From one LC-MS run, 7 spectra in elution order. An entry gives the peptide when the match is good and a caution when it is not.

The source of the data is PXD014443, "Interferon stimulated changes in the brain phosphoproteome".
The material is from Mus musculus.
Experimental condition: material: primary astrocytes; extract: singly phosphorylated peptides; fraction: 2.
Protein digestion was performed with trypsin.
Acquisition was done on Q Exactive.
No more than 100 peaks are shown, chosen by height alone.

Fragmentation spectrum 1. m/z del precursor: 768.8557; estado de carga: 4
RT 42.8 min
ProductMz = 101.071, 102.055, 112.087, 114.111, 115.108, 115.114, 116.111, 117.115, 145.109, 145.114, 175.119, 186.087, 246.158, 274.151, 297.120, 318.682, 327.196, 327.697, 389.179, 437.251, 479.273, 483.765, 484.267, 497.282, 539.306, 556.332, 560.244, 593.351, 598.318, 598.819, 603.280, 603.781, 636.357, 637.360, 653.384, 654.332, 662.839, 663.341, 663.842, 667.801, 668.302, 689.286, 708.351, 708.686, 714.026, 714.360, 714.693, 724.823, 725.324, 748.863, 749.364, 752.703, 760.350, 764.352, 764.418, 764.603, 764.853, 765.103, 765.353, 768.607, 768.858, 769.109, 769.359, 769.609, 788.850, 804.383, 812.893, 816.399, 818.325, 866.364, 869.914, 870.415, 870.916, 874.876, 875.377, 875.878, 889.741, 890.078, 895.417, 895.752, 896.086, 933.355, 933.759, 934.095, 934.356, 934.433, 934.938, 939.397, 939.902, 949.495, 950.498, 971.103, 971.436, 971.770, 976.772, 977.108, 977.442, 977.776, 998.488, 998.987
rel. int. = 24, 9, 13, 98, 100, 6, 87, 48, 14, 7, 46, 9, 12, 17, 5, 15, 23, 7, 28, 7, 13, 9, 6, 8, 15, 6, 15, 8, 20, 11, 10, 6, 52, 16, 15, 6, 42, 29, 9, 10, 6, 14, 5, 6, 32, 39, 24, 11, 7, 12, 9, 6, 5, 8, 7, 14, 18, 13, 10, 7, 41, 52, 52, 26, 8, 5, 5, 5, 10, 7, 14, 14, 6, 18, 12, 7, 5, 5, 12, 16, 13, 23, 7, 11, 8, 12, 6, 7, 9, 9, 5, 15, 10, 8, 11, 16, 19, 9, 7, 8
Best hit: [iTRAQ4plex]-EDGNEEDK[iTRAQ4plex]ENQGDETQGQQPPQRR
Reliability: very strong, 99%
Peak assignments: 101.071 imm(Q); 102.055 imm(E); 112.087 imm(R-NH3); 114.111 reporter; 115.108 reporter; 115.114 reporter; 116.111 reporter; 117.115 reporter; 145.109 whole tag; 175.119 y1; 186.087 int QG; 246.158 a1; 274.151 b1; 318.682 y5-NH3²⁺; 327.196 y5²⁺; 327.697 y5²⁺ 13C; 389.179 b2; 479.273 int PPQR; 483.765 y8²⁺; 484.267 y8²⁺ 13C; 539.306 y4-NH3; 556.332 y4; 560.244 b4; 598.318 y10²⁺; 598.819 y10²⁺ 13C; 603.280 b8²⁺; 603.781 b8²⁺ 13C; 636.357 y5-NH3; 637.360 y5-NH3 13C; 653.384 y5; 654.332 y11-NH3²⁺; 662.839 y11²⁺; 663.341 y11²⁺ 13C; 663.842 y11²⁺ 13C2; 667.801 b9²⁺; 668.302 b9²⁺ 13C; 689.286 b5; 714.026 y17³⁺; 714.360 y17³⁺ 13C; 714.693 y17³⁺ 13C2; 724.823 b10²⁺; 725.324 b10²⁺ 13C; 748.863 y13²⁺; 749.364 y13²⁺ 13C; 764.352 p-H2O⁴⁺; 764.418 y6-NH3; 764.603 p-NH3⁴⁺; 764.853 p-NH3⁴⁺ 13C; 765.103 p-NH3⁴⁺ 13C2; 765.353 p-NH3⁴⁺ 13C3; 768.858 p⁴⁺; 769.109 p⁴⁺ 13C; 769.359 p⁴⁺ 13C2; 769.609 p⁴⁺ 13C3; 788.850 b11²⁺; 804.383 y14-NH3²⁺; 812.893 y14²⁺; 818.325 b6; 866.364 b13-NH3²⁺; 869.914 y15²⁺; 870.415 y15²⁺ 13C; 870.916 y15²⁺ 13C2; 874.876 b13²⁺; 875.377 b13²⁺ 13C; 875.878 b13²⁺ 13C2; 895.417 y22³⁺; 895.752 y22³⁺ 13C; 896.086 y22³⁺ 13C2; 933.355 b7; 933.759 y23³⁺; 934.095 y23³⁺ 13C; 934.356 b7 13C; 934.433 y23³⁺ 13C2; 939.397 b14²⁺; 939.902 b14²⁺ 13C; 949.495 y8-NH3; 950.498 y8-NH3 13C

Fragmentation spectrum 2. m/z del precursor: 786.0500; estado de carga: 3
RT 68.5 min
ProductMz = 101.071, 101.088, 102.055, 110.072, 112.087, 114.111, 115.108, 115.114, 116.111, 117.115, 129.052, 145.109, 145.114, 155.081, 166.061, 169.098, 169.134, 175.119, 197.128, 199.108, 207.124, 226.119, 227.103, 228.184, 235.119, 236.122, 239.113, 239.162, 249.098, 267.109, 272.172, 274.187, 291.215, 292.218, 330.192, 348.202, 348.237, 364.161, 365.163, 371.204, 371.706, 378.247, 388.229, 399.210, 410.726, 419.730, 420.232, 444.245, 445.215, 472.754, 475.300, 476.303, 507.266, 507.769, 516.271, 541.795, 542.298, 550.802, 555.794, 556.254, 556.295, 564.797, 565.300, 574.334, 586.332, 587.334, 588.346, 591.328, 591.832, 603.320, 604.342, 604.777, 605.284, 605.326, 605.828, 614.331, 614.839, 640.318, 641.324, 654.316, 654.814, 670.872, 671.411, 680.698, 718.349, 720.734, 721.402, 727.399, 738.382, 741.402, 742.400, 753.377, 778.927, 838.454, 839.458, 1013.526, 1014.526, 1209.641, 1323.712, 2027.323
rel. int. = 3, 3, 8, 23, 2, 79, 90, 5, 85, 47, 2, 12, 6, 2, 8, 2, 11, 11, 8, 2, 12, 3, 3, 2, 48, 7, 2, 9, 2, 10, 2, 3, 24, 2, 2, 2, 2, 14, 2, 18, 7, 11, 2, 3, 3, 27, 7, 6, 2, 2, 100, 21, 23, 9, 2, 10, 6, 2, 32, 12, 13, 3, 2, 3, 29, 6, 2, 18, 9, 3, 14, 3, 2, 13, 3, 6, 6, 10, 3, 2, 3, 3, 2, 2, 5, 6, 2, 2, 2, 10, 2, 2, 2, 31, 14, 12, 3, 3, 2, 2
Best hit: [iTRAQ4plex]-ANS[Phospho]K[iTRAQ4plex]SEGS[Phospho]PVLPHEPSK[iTRAQ4plex]
Reliability: moderate, 80%
Lower-ranked matches: [iTRAQ4plex]-ANSK[iTRAQ4plex]S[Phospho]EGS[Phospho]PVLPHEPSK[iTRAQ4plex], very weak, 20%
Peak assignments for the leading candidate: 102.055 imm(E); 110.072 imm(H); 114.111 reporter; 115.108 reporter; 115.114 reporter; 116.111 reporter; 117.115 reporter; 145.109 whole tag; 169.134 int PV-CO; 197.128 int PV; 199.108 int EP-CO; 207.124 int PH-CO; 227.103 int EP; 235.119 int PH; 236.122 int PH 13C; 239.113 int HE-CO; 249.098 int HE-H2O; 267.109 int HE; 274.187 y1-NH3; 291.215 y1; 292.218 y1 13C; 330.192 b2; 348.202 int LPH; 364.161 int PHE; 365.163 int PHE 13C; 371.204 y5²⁺; 371.706 y5²⁺ 13C; 378.247 y2; 399.210 b3-H3PO4; 410.726 y6-H2O²⁺; 419.730 y6²⁺; 420.232 y6²⁺ 13C; 444.245 b6-H3PO4²⁺; 472.754 b7-H3PO4²⁺; 475.300 y3; 476.303 y3 13C; 556.254 b8-H3PO4²⁺; 574.334 y9²⁺; 586.332 y4-H2O; 587.334 y4-H2O 13C; 604.342 y4; 604.777 b9-H3PO4²⁺; 605.284 b9-H3PO4²⁺ 13C; 654.316 b10-H3PO4²⁺; 654.814 b10-H3PO4²⁺ 13C; 671.411 b4-H3PO4; 741.402 y5; 742.400 y5 13C; 838.454 y6; 839.458 y6 13C

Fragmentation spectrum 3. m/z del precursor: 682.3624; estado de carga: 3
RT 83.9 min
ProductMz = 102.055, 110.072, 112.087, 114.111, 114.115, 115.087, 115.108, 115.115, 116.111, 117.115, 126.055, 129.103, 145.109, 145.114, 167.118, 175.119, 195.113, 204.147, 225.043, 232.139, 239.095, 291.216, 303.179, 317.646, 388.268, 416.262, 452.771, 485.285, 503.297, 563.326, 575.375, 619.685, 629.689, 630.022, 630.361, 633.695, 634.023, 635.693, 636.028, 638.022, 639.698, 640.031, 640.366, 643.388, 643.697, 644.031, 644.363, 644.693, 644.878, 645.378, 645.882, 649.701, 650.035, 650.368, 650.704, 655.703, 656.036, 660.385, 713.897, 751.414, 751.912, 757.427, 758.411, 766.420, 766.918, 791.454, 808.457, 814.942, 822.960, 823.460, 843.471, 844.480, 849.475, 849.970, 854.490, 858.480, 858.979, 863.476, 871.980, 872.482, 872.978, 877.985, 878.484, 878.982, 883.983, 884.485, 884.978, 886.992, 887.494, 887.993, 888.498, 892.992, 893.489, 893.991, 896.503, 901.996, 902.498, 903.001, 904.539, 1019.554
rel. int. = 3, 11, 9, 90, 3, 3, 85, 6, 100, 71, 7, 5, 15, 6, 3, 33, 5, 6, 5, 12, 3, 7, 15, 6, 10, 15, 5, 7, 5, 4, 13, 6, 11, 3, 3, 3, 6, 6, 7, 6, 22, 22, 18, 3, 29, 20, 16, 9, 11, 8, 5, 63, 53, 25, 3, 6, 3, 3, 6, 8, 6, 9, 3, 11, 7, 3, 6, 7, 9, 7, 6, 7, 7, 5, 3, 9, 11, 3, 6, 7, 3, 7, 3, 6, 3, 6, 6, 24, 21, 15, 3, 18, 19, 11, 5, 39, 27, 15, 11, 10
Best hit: [iTRAQ4plex]-SALSSS[Phospho]LRDLSEAGK[iTRAQ4plex]R
Reliability: moderate, 80%
Lower-ranked matches: [iTRAQ4plex]-SALSS[Phospho]SLRDLSEAGK[iTRAQ4plex]R, very weak, 15%
Peak assignments for the leading candidate: 102.055 imm(E); 112.087 imm(R-NH3); 114.111 reporter; 114.115 reporter; 115.108 reporter; 115.115 reporter; 116.111 reporter; 117.115 reporter; 145.109 whole tag; 175.119 y1; 204.147 a1; 232.139 b1; 303.179 b2; 388.268 a3; 416.262 b3; 452.771 y7²⁺; 485.285 b4-H2O; 503.297 b4; 575.375 y4; 644.878 y10²⁺; 645.378 y10²⁺ 13C; 645.882 y10²⁺ 13C2; 649.701 p-H3PO4³⁺; 650.035 p-H3PO4³⁺ 13C; 650.368 p-H3PO4³⁺ 13C2; 650.704 p-H3PO4³⁺ 13C3; 766.420 y13-H3PO4²⁺; 766.918 y13-H3PO4²⁺ 13C; 791.454 y6; 822.960 y14-H3PO4²⁺; 823.460 y14-H3PO4²⁺ 13C; 858.480 y15-H3PO4²⁺; 858.979 y15-H3PO4²⁺ 13C; 886.992 b15-H3PO4²⁺; 887.494 b15-H3PO4²⁺ 13C; 887.993 b15-H3PO4²⁺ 13C2; 888.498 b15-H3PO4²⁺ 13C3; 904.539 y7; 1019.554 y8

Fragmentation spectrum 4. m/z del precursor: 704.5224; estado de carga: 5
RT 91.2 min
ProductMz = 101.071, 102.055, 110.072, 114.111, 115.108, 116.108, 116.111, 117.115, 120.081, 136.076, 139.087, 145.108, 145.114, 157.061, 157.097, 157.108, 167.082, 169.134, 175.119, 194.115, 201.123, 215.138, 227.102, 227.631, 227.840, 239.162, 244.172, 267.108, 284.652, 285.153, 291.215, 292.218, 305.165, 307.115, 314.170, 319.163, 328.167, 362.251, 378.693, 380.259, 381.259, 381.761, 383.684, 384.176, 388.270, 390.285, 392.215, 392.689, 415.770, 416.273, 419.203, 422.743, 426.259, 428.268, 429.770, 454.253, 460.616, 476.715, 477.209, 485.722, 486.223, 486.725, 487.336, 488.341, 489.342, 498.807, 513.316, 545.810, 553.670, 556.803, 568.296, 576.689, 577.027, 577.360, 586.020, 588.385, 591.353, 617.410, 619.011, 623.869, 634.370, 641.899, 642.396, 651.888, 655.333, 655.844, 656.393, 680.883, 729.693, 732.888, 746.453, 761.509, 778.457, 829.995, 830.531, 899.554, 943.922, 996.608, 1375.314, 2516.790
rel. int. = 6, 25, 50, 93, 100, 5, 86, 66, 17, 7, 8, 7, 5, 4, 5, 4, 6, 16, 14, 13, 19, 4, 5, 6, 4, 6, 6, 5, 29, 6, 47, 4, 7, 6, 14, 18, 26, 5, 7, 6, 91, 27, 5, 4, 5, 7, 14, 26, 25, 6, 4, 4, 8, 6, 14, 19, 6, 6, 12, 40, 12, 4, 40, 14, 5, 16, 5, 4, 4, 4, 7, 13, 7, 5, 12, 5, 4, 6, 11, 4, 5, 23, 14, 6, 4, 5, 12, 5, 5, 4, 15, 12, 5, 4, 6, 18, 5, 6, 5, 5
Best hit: [iTRAQ4plex]-TAHNSEADLEES[Phospho]FNEHELEPSS[Phospho]PK[iTRAQ4plex]TK[iTRAQ4plex]
Reliability: weak, 40%
Lower-ranked matches: [iTRAQ4plex]-TAHNS[Phospho]EADLEESFNEHELEPSS[Phospho]PK[iTRAQ4plex]TK[iTRAQ4plex], very weak, 25%; [iTRAQ4plex]-TAHNSEADLEESFNEHELEPS[Phospho]S[Phospho]PK[iTRAQ4plex]TK[iTRAQ4plex], very weak, 20%
Peak assignments for the leading candidate: 102.055 imm(E); 110.072 imm(H); 114.111 reporter; 115.108 reporter; 116.108 reporter; 116.111 reporter; 117.115 reporter; 120.081 imm(F); 145.108 whole tag; 227.102 int EP; 227.631 b3²⁺; 267.108 int EH; 284.652 b4²⁺; 285.153 b4²⁺ 13C; 291.215 y1; 292.218 y1 13C; 319.163 b5-H2O²⁺; 328.167 b5²⁺; 381.259 y4²⁺; 381.761 y4²⁺ 13C; 383.684 b6-H2O²⁺; 384.176 b6-NH3²⁺; 392.689 b6²⁺; 415.770 y5-H3PO4²⁺; 416.273 y5-H3PO4²⁺ 13C; 419.203 b7-H2O²⁺; 426.259 a3; 454.253 b3; 476.715 b8-H2O²⁺; 477.209 b8-NH3²⁺; 485.722 b8²⁺; 486.223 b8²⁺ 13C; 486.725 b8²⁺ 13C2; 556.803 y7²⁺; 568.296 b4; 655.333 b5; 761.509 y4; 830.531 y5-H3PO4

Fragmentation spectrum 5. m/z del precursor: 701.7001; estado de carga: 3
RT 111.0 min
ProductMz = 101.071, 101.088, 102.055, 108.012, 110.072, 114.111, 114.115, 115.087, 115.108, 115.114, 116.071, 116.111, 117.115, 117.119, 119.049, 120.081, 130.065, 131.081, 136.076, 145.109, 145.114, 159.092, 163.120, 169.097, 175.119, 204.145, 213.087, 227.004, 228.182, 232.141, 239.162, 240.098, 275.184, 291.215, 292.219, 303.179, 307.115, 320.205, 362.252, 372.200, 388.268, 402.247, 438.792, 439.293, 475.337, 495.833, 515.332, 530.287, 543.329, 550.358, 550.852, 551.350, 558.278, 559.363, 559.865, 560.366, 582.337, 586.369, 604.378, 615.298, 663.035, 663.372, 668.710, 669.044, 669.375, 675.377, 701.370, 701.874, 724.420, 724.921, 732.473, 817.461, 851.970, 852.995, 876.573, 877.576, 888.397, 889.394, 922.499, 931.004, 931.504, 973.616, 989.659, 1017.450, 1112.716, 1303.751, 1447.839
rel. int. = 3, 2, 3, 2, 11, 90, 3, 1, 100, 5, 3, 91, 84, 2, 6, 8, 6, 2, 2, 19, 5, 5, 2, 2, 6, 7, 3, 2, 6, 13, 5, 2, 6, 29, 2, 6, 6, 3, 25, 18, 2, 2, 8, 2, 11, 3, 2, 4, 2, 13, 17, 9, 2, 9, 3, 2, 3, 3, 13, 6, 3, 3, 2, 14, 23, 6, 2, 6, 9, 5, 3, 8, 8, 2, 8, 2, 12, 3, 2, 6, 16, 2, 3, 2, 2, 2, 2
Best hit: [iTRAQ4plex]-SAS[Phospho]WGSADQLK[iTRAQ4plex]EIAK[iTRAQ4plex]
Reliability: very strong, 99%
Peak assignments: 101.071 imm(Q); 102.055 imm(E); 114.111 reporter; 114.115 reporter; 115.108 reporter; 115.114 reporter; 116.111 reporter; 117.115 reporter; 117.119 reporter; 145.109 whole tag; 159.092 imm(W); 204.145 a1; 232.141 b1; 275.184 a2; 291.215 y1; 292.219 y1 13C; 303.179 b2; 362.252 y2; 372.200 b3-H3PO4; 402.247 int K[iTRAQ4plex]E; 438.792 y5²⁺; 439.293 y5²⁺ 13C; 475.337 y3; 515.332 int LK[iTRAQ4plex]E; 550.358 y7-H2O²⁺; 550.852 y7-NH3²⁺; 551.350 y7-NH3²⁺ 13C; 558.278 b4-H3PO4; 559.363 y7²⁺; 559.865 y7²⁺ 13C; 560.366 y7²⁺ 13C2; 586.369 y4-H2O; 604.378 y4; 615.298 b5-H3PO4; 669.044 p-H3PO4³⁺; 669.375 p-H3PO4³⁺ 13C; 724.420 y11²⁺; 724.921 y11²⁺ 13C; 817.461 y12²⁺; 851.970 y13-H3PO4²⁺; 876.573 y5; 877.576 y5 13C; 888.397 b8-H3PO4; 889.394 b8-H3PO4 13C; 989.659 y6; 1447.839 y11

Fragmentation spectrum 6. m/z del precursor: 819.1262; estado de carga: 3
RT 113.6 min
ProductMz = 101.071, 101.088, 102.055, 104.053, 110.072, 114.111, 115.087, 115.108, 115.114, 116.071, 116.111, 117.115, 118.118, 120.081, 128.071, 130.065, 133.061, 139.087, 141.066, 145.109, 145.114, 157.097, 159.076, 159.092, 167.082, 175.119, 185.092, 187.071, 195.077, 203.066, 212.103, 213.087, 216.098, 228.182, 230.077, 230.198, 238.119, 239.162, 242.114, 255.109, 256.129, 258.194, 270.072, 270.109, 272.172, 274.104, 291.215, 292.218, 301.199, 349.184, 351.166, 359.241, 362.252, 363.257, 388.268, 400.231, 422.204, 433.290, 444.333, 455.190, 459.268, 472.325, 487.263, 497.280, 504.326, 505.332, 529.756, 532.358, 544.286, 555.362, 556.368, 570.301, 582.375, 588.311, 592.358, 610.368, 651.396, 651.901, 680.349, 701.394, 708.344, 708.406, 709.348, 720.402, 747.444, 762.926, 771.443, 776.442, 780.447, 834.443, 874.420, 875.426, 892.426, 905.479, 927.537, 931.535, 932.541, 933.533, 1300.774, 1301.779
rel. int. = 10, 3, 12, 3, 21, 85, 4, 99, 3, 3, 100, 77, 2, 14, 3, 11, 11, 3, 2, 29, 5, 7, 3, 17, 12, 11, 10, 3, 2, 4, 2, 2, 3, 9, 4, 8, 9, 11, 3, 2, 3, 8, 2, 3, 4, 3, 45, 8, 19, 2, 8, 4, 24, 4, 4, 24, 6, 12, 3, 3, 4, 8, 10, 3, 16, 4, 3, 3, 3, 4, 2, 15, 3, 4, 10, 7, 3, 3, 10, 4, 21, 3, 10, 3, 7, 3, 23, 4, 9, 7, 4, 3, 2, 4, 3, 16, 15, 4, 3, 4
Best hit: [iTRAQ4plex]-LTLTS[Phospho]SQSLPK[iTRAQ4plex]PSSQGLAK[iTRAQ4plex]
Reliability: weak, 40%
Lower-ranked matches: [iTRAQ4plex]-LTLT[Phospho]SSQSLPK[iTRAQ4plex]PSSQGLAK[iTRAQ4plex], weak, 40%; [iTRAQ4plex]-LTLTSS[Phospho]QSLPK[iTRAQ4plex]PSSQGLAK[iTRAQ4plex], very weak, 15%
Peak assignments for the leading candidate: 101.071 imm(Q); 114.111 reporter; 115.108 reporter; 115.114 reporter; 116.111 reporter; 117.115 reporter; 118.118 reporter 13C; 145.109 whole tag; 230.198 a1; 258.194 b1; 291.215 y1; 292.218 y1 13C; 359.241 b2; 362.252 y2; 363.257 y2 13C; 444.333 a3; 472.325 b3; 532.358 y4; 555.362 b4-H2O; 556.368 b4-H2O 13C; 747.444 y6; 762.926 b11²⁺; 931.535 y8; 932.541 y8 13C; 1300.774 y10; 1301.779 y10 13C

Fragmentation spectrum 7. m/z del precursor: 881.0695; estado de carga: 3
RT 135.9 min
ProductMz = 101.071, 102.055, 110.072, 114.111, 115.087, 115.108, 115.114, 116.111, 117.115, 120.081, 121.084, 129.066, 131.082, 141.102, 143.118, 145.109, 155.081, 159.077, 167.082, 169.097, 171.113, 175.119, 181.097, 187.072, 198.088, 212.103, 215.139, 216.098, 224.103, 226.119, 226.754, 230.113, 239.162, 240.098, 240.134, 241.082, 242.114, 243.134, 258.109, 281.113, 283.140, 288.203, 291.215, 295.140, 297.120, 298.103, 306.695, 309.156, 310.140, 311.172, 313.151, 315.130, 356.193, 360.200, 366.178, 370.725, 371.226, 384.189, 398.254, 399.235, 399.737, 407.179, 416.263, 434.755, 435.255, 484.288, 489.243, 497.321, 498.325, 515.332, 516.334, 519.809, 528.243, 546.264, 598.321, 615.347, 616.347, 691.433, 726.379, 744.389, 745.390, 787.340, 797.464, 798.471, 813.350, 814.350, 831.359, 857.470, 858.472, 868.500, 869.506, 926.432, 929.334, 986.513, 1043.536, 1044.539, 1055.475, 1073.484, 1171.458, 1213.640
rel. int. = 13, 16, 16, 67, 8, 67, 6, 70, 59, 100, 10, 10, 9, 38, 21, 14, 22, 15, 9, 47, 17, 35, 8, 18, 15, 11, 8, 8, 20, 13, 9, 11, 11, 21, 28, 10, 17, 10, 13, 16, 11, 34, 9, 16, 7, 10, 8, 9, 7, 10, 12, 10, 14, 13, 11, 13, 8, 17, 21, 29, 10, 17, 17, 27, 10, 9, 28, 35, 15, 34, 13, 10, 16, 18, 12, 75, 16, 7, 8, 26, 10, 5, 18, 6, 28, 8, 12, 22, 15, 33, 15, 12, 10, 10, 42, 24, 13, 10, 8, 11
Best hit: [iTRAQ4plex]-GSAEGT[Phospho]SDLEQEGLGEIEPTEIR
Reliability: weak, 50%
Lower-ranked matches: [iTRAQ4plex]-GSAEGTS[Phospho]DLEQEGLGEIEPTEIR, weak, 50%
Peak assignments for the leading candidate: 101.071 imm(Q); 102.055 imm(E); 114.111 reporter; 115.108 reporter; 115.114 reporter; 116.111 reporter; 117.115 reporter; 145.109 whole tag; 175.119 y1; 240.098 int AEG-H2O; 258.109 int AEG; 288.203 y2; 297.120 int QEG-H2O; 315.130 int QEG; 360.200 b3; 399.235 y3-H2O; 489.243 b4; 546.264 b5; 598.321 y5-NH3; 615.347 y5; 616.347 y5 13C; 726.379 y6-H2O; 744.389 y6; 745.390 y6 13C; 831.359 b8-H3PO4; 857.470 y7; 858.472 y7 13C; 929.334 b8; 986.513 y8; 1043.536 y9; 1044.539 y9 13C; 1073.484 b10-H3PO4; 1171.458 b10; 1213.640 y11